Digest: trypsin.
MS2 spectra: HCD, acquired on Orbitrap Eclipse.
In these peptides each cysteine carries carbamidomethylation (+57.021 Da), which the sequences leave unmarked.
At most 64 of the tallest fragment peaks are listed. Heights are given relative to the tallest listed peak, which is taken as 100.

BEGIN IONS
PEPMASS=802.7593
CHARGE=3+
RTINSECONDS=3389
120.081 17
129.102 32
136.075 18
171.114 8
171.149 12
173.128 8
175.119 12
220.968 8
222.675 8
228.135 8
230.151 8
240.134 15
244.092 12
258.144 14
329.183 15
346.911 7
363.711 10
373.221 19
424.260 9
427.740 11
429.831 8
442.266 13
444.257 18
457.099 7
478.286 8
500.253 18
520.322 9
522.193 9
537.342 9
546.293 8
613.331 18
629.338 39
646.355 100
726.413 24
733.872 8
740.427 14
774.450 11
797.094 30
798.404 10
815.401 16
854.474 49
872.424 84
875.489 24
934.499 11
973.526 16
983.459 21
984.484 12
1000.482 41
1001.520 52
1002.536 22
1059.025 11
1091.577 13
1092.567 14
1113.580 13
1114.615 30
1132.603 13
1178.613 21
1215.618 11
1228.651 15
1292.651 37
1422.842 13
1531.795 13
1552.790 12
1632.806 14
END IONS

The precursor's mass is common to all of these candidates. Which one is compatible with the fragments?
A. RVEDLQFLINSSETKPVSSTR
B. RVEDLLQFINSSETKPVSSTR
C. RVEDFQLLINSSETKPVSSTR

B: RVEDLLQFINSSETKPVSSTR. Matching the b and y ions to the spectrum gives 14 for A, 19 for B and 13 for C.

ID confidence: 99%
Peak assignments:
  175.119 y1
  646.355 y6
  774.450 y7
  875.489 y8
  1091.577 y10
  546.293 y10(2+)
  1178.613 y11
  1292.651 y12
  1552.790 y14
  500.253 b4
  613.331 b5
  726.413 b6
  363.711 b6(2+)
  854.474 b7
  427.740 b7(2+)
  1114.615 b9
  1228.651 b10
  1531.795 b13
  1632.806 b14
  1002.536 y18-H2O(2+)
  120.081 b2-NH3(2+)
  797.094 p-NH3(3+)
  228.135 internal IN
  230.151 internal TK